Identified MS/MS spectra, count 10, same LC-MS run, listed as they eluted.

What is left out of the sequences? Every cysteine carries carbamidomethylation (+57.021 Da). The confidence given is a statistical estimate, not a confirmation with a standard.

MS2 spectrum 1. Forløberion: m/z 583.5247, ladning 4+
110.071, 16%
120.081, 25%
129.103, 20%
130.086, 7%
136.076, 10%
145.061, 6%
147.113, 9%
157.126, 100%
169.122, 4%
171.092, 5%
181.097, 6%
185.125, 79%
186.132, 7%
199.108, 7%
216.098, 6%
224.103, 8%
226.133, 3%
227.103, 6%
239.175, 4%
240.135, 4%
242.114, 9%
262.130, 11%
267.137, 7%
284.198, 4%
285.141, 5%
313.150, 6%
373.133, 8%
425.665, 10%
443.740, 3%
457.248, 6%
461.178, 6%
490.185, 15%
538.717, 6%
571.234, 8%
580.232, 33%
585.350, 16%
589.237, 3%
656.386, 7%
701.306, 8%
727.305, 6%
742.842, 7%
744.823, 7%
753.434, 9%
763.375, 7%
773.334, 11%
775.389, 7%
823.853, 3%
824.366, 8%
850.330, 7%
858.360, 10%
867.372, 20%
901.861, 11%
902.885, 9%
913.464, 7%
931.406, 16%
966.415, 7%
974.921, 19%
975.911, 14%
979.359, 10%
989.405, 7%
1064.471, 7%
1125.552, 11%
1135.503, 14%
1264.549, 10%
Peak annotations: {"147.11": "y1 +K", "775.39": "y6", "1064.47": "y8 +CE", "1135.50": "y9 +A", "1264.55": "y10 +E", "701.31": "y11++ +H", "744.82": "y12++ +S", "773.33": "y13++ +G", "823.85": "y14++ +T", "867.37": "y15++ +S", "902.89": "y16++ +A", "931.41": "y17++ +G", "974.92": "y18++ +S", "284.20": "b3 +AIV", "129.10": "y1-H2O", "130.09": "y1-NH3", "858.36": "y15-H2O++", "966.42": "y18-NH3++", "216.10": "SGA internal", "224.10": "PSG-H2O internal", "242.11": "PSG internal", "313.15": "PSGA internal", "110.07": "Imm-H"}
ID: AIVPSGASTGSHEACELRDEDK via the M+2 peak
Reliability: confident
Neutral mass: 2330.070 Da (M+2 peak)

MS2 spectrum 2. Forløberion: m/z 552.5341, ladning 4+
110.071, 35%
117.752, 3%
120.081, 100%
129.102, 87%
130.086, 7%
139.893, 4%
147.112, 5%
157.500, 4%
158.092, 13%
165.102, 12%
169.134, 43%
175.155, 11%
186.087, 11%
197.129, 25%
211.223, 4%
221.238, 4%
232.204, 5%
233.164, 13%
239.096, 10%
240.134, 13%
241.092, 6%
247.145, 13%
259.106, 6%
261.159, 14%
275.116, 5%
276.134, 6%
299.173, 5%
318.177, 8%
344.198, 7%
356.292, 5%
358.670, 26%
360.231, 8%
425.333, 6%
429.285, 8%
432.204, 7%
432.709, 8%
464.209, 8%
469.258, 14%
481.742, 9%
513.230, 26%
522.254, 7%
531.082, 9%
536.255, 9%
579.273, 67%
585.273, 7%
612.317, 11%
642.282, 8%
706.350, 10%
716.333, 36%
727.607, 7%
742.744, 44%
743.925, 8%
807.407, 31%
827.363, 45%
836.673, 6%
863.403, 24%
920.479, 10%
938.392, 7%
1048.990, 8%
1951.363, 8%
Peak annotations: {"147.11": "y1 +K", "522.25": "y6", "579.27": "y7 +G", "716.33": "y8 +H", "358.67": "y8++", "863.40": "y9 +F", "432.20": "y9++", "481.74": "y10++ +V", "129.10": "y1-H2O", "130.09": "y1-NH3", "513.23": "b5-H2O", "259.11": "GGSG internal", "344.20": "PVF internal", "360.23": "VFL internal", "110.07": "Imm-H", "120.08": "Imm-F", "432.71": "y9++ M+1"}
ID: EGTKDEKPVFLVFHGGSGSSK via the M+1 peak
Reliability: fairly confident
Neutral mass: 2206.107 Da (M+1 peak)

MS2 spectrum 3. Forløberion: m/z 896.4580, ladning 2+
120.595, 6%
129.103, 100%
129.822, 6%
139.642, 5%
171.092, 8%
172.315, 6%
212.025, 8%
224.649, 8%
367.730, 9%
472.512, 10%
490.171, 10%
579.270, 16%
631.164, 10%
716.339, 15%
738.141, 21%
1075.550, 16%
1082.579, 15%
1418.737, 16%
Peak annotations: {"579.27": "y7", "716.34": "y8 +H", "1075.55": "y11 +LVF", "1418.74": "y14 +PVF", "129.10": "y1-H2O"}
ID: DEKPVFLVFHGGSGSSK via the M+1 peak
Reliability: fairly confident
Neutral mass: 1790.901 Da (M+1 peak)

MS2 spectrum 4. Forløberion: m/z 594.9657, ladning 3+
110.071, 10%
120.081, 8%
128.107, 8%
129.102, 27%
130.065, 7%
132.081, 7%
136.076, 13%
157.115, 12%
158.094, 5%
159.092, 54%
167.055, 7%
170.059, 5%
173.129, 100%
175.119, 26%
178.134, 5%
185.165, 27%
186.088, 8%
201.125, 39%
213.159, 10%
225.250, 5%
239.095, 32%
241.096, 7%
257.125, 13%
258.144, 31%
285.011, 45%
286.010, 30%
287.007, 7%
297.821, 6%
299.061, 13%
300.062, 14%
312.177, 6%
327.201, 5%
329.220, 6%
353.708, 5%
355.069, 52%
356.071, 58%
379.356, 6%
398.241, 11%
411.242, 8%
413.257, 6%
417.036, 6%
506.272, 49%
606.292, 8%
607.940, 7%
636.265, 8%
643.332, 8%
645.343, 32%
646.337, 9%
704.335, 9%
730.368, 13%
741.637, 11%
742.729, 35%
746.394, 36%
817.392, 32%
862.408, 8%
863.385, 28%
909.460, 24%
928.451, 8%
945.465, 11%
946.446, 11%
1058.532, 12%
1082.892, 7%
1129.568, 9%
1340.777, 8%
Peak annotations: {"175.12": "y1 +R", "312.18": "y2 +H", "411.24": "y3 +V", "645.34": "y5 +SF", "746.39": "y6 +T", "909.46": "y7 +Y", "201.13": "b2 +TV", "258.14": "b3 +G", "158.09": "y1-NH3", "704.34": "y13-H2O++", "173.13": "a2", "327.20": "GVLG internal", "110.07": "Imm-H", "120.08": "Imm-F", "136.08": "Imm-Y"}
ID: TVGVLGSGSDYTSFVHR via the M+1 peak
Reliability: confident
Neutral mass: 1781.875 Da (M+1 peak)

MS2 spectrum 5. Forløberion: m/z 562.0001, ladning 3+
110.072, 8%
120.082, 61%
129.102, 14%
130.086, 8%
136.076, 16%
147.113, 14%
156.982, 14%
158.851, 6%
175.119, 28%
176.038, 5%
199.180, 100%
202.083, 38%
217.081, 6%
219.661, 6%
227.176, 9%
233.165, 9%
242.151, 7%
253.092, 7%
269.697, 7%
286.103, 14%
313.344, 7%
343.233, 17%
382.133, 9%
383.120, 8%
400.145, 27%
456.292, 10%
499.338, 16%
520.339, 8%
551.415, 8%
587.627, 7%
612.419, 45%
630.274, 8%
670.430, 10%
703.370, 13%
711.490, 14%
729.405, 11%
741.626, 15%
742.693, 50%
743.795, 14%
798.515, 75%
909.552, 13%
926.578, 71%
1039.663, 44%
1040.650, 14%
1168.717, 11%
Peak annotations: {"147.11": "y1 +K", "343.23": "y3 +PV", "499.34": "y4 +R", "612.42": "y5 +L", "711.49": "y6 +V", "798.52": "y7 +S", "926.58": "y8 +Q", "1039.66": "y9 +I", "520.34": "y9++", "1168.72": "y10 +E", "227.18": "b2 +II", "129.10": "y1-H2O", "130.09": "y1-NH3", "909.55": "y8-NH3", "199.18": "a2", "202.08": "NS internal", "217.08": "SE internal", "242.15": "IQ internal", "456.29": "SVLR internal"}
ID: IINSSEIQSVLRPVK via the M+1 peak
Reliability: confident
Neutral mass: 1682.978 Da (M+1 peak)

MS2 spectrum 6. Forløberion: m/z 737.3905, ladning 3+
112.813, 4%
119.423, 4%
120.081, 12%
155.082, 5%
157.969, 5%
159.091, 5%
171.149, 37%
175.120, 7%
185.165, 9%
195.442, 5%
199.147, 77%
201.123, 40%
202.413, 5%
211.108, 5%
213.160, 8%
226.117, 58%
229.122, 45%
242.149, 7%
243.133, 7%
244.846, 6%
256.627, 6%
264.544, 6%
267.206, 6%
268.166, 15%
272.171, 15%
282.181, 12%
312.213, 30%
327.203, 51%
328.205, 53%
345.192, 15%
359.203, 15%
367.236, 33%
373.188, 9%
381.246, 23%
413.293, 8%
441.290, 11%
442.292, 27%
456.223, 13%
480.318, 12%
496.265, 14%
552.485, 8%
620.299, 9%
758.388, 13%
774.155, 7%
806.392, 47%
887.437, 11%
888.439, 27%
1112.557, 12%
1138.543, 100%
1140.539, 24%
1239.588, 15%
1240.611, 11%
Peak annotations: {"175.12": "y1 +R", "272.17": "y2 +P", "1138.54": "y10", "1239.59": "y11 +T", "620.30": "y11++", "806.39": "y15++", "199.15": "b2 +VV", "480.32": "b5-H2O", "171.15": "a2", "226.12": "PGA internal", "373.19": "PGAF internal", "120.08": "Imm-F"}
ID: VVLVSVPGAFTPTCSANHVPR via the M+2 peak
Reliability: fairly confident
Neutral mass: 2209.150 Da (M+2 peak)

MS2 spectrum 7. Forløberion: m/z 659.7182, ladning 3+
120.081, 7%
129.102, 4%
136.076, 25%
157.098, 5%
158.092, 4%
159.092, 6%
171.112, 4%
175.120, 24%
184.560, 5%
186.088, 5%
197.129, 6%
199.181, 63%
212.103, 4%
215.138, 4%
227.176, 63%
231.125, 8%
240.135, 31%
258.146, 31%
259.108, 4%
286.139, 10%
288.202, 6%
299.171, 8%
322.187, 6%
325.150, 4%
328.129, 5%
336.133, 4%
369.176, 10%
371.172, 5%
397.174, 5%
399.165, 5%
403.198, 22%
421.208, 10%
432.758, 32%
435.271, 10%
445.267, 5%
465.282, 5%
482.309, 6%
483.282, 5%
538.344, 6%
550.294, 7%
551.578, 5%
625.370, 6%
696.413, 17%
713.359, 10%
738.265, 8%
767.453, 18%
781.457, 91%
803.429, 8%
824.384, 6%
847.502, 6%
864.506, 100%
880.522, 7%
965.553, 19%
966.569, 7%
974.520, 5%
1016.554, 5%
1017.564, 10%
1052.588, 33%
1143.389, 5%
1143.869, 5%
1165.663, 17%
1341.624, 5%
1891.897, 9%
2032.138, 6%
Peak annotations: {"175.12": "y1 +R", "288.20": "y2 +I", "538.34": "y4 +HL", "625.37": "y5 +S", "696.41": "y6 +A", "767.45": "y7 +A", "864.51": "y8 +P", "432.76": "y8++", "965.55": "y9 +T", "483.28": "y9++", "1052.59": "y10 +S", "1165.66": "y11 +L", "227.18": "b2 +LL", "158.09": "y1-NH3", "199.18": "a2", "171.11": "IG internal", "186.09": "GQ internal", "240.14": "PAA internal", "286.14": "N(+0.98)GI internal", "299.17": "IGQ internal"}
ID: LLIGQN(+0.98)GILSTPAASHLIR via the M+2 peak
Reliability: fairly confident
Neutral mass: 1976.133 Da (M+2 peak)

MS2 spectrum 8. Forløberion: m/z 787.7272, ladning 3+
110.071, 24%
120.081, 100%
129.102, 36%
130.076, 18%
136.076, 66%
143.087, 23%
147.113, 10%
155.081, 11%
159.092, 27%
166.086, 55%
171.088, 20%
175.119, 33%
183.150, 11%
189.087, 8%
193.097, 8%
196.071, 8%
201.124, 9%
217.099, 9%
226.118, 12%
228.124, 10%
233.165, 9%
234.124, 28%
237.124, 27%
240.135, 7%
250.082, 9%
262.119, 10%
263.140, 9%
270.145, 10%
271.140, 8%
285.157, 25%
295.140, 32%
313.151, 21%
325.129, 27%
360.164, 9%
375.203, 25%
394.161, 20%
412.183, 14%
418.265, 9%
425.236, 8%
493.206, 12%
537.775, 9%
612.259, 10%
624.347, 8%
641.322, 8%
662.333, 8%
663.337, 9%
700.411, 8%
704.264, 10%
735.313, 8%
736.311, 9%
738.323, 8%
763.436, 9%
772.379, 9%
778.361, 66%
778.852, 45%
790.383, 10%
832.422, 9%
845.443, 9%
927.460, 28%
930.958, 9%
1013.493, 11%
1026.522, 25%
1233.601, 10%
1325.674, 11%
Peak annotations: {"147.11": "y1 +K", "418.27": "y4 +GTL", "662.33": "y6 +ED", "790.38": "y7 +Q", "927.46": "y8 +H", "1026.52": "y9 +V", "1325.67": "y11 +WL", "663.34": "y11++", "778.36": "b9", "129.10": "y1-H2O", "201.12": "y4-NH3++", "772.38": "y7-H2O", "226.12": "b3-H2O", "313.15": "b4-H2O", "110.07": "Imm-H", "120.08": "Imm-F", "159.09": "Imm-W"}
ID: AATSVFGSGWAWLVHQEDGTLK via the M+1 peak
Reliability: fairly confident
Neutral mass: 2360.160 Da (M+1 peak)

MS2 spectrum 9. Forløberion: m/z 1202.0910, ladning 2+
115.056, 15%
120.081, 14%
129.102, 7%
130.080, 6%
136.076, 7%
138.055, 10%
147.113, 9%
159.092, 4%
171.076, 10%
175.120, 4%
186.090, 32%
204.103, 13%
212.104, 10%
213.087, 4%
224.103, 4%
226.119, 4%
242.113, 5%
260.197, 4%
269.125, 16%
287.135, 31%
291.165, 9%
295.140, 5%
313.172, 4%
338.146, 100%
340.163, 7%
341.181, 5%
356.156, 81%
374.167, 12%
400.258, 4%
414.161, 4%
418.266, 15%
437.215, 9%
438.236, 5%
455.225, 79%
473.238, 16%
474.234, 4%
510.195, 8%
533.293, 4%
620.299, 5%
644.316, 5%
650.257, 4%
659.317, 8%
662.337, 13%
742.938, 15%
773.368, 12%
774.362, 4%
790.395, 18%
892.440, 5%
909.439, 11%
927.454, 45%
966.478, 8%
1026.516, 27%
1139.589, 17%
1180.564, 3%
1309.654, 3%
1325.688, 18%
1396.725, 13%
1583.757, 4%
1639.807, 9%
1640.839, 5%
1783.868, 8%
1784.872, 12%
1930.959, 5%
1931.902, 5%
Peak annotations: {"147.11": "y1 +K", "260.20": "y2 +L", "418.27": "y4 +GT", "533.29": "y5 +D", "662.34": "y6 +E", "790.40": "y7 +Q", "927.45": "y8 +H", "1026.52": "y9 +V", "1325.69": "y11 +WL", "1396.73": "y12 +A", "1639.81": "y14 +GW", "1783.87": "y16 +GS", "892.44": "y16++", "1930.96": "y17 +F", "186.09": "b2 +(+43.01)-AA", "287.14": "b3 +T", "374.17": "b4 +S", "473.24": "b5 +V", "620.30": "b6 +F", "129.10": "y1-H2O", "400.26": "y4-H2O", "773.37": "y7-NH3", "909.44": "y8-H2O", "269.13": "b3-H2O", "356.16": "b4-H2O", "455.23": "b5-H2O", "659.32": "b7-H2O", "510.20": "HQED internal", "120.08": "Imm-F", "159.09": "Imm-W", "1784.87": "y16 M+1"}
ID: (+43.01)-AATSVFGSGWAWLVHQEDGTLK
Reliability: fairly confident
Neutral mass: 2402.167 Da

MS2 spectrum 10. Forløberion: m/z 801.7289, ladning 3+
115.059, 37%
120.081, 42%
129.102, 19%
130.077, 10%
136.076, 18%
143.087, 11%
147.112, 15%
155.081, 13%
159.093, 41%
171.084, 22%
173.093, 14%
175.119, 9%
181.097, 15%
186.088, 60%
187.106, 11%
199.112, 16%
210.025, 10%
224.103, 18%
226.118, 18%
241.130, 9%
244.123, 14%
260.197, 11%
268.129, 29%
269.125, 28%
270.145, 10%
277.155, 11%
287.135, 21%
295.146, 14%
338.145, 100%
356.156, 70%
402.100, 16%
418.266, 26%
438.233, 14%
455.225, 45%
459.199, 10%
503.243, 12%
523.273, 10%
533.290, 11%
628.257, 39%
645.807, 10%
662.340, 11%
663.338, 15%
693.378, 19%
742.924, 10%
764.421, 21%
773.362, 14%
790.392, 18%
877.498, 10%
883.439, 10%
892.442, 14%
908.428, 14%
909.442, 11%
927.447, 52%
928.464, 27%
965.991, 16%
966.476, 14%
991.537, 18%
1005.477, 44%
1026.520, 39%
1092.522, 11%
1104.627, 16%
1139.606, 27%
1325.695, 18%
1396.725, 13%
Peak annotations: {"147.11": "y1 +K", "260.20": "y2 +L", "418.27": "y4 +GT", "533.29": "y5 +D", "662.34": "y6 +E", "790.39": "y7 +Q", "927.45": "y8 +H", "1026.52": "y9 +V", "1139.61": "y10 +L", "1325.70": "y11 +W", "663.34": "y11++", "1396.73": "y12 +A", "892.44": "y16++", "186.09": "b2 +(+43.01)-AA", "287.14": "b3 +T", "129.10": "y1-H2O", "773.36": "y7-NH3", "909.44": "y8-H2O", "883.44": "y16-H2O++", "269.13": "b3-H2O", "356.16": "b4-H2O", "455.23": "b5-H2O", "155.08": "AT-H2O internal", "173.09": "AT internal", "187.11": "SV internal", "120.08": "Imm-F", "159.09": "Imm-W"}
ID: (+43.01)-AATSVFGSGWAWLVHQEDGTLK
Reliability: fairly confident
Neutral mass: 2402.165 Da

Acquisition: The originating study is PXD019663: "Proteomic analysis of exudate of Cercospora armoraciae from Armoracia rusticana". The origin of the sample is Cercospora armoraciae. This study characterises the proteins in droplet exudate produced by the horseradish leaf spot pathogen Cercospora armoraciae grown on potato dextrose agar, to explore the exudate's possible role in virulence. A single pooled exudate sample was analysed by shotgun proteomics, with no comparison groups. Digestion enzyme: trypsin. Measurements were performed with Orbitrap Fusion Lumos as the instrument.